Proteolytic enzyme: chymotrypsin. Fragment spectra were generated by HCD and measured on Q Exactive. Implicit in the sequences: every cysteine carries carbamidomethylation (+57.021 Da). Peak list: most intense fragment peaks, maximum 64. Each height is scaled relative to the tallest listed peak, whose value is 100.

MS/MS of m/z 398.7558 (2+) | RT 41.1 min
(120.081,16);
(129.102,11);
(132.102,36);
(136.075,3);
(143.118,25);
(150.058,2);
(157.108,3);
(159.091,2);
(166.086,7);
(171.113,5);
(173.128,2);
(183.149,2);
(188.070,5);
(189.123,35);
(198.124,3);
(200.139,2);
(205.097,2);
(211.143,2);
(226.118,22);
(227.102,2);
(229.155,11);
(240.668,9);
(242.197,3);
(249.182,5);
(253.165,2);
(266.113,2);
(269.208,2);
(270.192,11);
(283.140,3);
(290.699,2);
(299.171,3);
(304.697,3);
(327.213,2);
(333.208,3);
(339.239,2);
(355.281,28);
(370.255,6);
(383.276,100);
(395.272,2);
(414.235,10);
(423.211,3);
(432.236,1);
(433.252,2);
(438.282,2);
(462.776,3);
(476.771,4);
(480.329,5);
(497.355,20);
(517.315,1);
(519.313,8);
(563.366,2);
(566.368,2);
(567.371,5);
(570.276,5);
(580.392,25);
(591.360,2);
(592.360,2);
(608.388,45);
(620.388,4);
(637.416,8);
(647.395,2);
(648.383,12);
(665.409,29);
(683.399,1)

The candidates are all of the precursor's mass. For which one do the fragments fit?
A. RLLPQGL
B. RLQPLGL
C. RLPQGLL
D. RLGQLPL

A

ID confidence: near certain
Peak assignments:
132.10,y1
189.12,y2
414.24,y4
270.19,b2
383.28,b3
480.33,b4
240.67,b4++
608.39,b5
304.70,b5++
665.41,b6
333.21,b6++
171.11,y2-H2O
299.17,y3-H2O
253.17,b2-NH3
591.36,b5-NH3
647.40,b6-H2O
648.38,b6-NH3
242.20,a2
355.28,a3
580.39,a5
637.42,a6
183.15,internal-LP-CO
198.12,internal-PQ-CO
211.14,internal-LP
226.12,internal-PQ
283.14,internal-PQG